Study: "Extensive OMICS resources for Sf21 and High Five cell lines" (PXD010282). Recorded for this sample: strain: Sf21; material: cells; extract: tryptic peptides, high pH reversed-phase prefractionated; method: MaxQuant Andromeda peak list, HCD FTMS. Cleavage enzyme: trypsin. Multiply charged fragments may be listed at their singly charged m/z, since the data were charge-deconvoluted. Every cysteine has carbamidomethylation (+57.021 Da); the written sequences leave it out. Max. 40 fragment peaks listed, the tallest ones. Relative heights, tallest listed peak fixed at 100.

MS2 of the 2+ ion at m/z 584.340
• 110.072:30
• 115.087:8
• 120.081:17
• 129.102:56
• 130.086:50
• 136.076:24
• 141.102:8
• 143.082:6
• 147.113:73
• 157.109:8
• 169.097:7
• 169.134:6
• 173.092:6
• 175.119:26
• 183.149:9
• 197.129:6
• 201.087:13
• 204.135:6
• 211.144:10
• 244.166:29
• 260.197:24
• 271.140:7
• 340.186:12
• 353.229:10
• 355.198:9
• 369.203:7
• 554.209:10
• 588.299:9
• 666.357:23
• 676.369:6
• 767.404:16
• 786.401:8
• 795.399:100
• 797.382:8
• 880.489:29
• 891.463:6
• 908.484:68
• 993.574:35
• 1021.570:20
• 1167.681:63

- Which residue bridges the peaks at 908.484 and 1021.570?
  They sit 113.086 apart, and that matches leucine or isoleucine (L/I) (residue mass 113.084).

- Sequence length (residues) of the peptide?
  It has 10 residues.

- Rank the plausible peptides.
  RPVPSEELIK, 99%

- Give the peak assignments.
  147.113 (y1), 260.197 (y2), 353.229 (b3), 666.357 (b6), 795.399 (b7), 908.484 (b8), 1021.570 (b9), 129.102 (y1-H2O), 130.086 (y1-NH3), 891.463 (b8-NH3), 767.404 (a7), 880.489 (a8), 993.574 (a9), 1167.681 (parent), 169.134 (PV-CO internal), 197.129 (PV internal)

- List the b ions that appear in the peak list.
  b3, b6, b7, b8 and b9.

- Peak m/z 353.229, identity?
  m/z: 353.229 | Ion: b3 | Description: the first 3 residues (RPV), charge 1+

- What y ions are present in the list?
  y1 and y2.